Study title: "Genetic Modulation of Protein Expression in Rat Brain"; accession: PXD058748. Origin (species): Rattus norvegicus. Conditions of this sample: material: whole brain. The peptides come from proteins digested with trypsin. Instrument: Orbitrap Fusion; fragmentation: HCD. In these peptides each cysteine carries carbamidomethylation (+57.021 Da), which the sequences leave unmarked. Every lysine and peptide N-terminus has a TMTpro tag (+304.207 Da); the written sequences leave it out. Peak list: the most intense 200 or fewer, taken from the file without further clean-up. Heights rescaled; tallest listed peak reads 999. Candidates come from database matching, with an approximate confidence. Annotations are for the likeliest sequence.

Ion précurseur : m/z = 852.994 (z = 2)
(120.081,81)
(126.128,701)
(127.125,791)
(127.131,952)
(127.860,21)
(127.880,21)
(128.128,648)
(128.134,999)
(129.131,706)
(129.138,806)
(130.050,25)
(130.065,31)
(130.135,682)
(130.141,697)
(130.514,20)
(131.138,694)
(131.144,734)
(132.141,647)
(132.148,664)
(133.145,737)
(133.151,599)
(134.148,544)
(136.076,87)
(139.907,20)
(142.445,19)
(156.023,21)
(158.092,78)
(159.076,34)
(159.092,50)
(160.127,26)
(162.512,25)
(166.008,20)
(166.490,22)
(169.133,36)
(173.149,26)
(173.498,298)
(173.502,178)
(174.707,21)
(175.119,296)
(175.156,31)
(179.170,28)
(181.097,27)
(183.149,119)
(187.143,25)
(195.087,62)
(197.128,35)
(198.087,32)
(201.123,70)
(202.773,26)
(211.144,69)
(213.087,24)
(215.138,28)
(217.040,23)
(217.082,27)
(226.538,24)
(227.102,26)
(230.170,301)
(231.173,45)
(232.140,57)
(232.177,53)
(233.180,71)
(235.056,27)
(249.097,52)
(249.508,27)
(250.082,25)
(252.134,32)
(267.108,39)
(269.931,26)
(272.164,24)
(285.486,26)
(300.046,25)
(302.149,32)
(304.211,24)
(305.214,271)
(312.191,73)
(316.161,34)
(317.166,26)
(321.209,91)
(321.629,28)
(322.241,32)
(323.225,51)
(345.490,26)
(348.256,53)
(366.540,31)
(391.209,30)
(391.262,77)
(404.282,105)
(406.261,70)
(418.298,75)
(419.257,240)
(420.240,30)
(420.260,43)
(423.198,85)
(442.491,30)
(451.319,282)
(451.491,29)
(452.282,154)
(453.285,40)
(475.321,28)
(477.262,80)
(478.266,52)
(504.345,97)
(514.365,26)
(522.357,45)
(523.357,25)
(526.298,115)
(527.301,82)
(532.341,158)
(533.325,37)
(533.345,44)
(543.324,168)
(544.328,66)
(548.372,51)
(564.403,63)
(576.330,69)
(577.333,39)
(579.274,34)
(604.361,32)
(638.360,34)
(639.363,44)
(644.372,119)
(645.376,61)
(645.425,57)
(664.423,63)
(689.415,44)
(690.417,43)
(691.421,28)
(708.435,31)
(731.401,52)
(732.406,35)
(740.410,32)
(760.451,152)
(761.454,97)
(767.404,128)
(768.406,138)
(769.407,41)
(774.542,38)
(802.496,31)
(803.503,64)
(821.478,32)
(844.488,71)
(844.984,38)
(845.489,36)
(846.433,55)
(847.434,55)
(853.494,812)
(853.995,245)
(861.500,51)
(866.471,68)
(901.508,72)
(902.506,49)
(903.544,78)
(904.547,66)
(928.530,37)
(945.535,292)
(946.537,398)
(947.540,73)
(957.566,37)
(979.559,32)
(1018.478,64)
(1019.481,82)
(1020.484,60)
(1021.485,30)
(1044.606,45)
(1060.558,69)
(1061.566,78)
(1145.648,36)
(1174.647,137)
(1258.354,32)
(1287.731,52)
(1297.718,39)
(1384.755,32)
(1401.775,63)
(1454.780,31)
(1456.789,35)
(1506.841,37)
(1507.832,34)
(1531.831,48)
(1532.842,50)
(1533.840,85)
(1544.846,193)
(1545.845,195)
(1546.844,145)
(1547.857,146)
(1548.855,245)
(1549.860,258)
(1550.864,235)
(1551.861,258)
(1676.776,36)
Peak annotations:
175.12,y1 +R
232.14,y2 +G
543.32,y5 +PLT
644.37,y6 +T
731.40,y7 +S
844.49,y8 +L
945.54,y9 +T
1060.56,y10 +D
419.26,b1 +N
532.34,b2 +L
645.43,b3 +I
760.45,b4 +D
861.50,b5 +T
158.09,y1-17
316.16,y3-17
526.30,y5-17
391.26,a1
504.35,a2
312.19,int. TPL
305.21,whole tag
126.13,reporter
127.13,reporter
127.13,reporter
128.13,reporter
128.13,reporter
129.13,reporter
129.14,reporter
130.14,reporter
130.14,reporter
131.14,reporter
131.14,reporter
132.14,reporter
132.15,reporter
133.15,reporter
133.15,reporter
134.15,reporter
420.26,b1+i
527.30,y5-17+i
533.35,b2+i
544.33,y5+i
645.38,y6+i
732.41,y7+i
761.45,b4+i
845.49,y8+i
1061.57,y10+i
Rank 1: NLIDTLSTPLTGR (confidence 99%)
Formula: C68[13C]7H130N18[15N]2O24
Calculated monoisotopic mass: 1703.9742 Da
Intensity explained: 59%
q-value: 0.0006
Precursor neutral mass: 1703.973 Da
Order not shown by the fragments: P9-T11